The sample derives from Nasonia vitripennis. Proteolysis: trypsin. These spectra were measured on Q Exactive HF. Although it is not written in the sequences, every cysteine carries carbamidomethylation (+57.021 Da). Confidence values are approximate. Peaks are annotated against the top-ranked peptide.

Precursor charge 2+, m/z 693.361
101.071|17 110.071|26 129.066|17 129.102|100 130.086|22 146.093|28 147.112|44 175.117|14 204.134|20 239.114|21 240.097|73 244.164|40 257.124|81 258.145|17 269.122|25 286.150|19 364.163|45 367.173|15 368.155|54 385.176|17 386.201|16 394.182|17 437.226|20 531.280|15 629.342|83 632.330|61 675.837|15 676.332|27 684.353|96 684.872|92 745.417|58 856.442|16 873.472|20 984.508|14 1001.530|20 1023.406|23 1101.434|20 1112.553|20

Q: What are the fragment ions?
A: 147.112 [y1]; 531.280 [y4]; 632.330 [y5]; 745.417 [y6]; 873.472 [y7]; 1001.530 [y8]; 257.124 [b2]; 385.176 [b3]; 129.102 [y1-H2O]; 130.086 [y1-NH3]; 258.145 [y2-NH3]; 386.201 [y3-NH3]; 856.442 [y7-NH3]; 984.508 [y8-NH3]; 1112.553 [y9-NH3]; 239.114 [b2-H2O]; 240.097 [b2-NH3]; 367.173 [b3-H2O]; 368.155 [b3-NH3]; 101.071 [a1]; 684.353 [precursor-H2O^2]

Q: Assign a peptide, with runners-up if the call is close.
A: QQQQQLTQQQK
Confidence: 0.99

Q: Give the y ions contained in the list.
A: y1, y4, y5, y6, y7 and y8.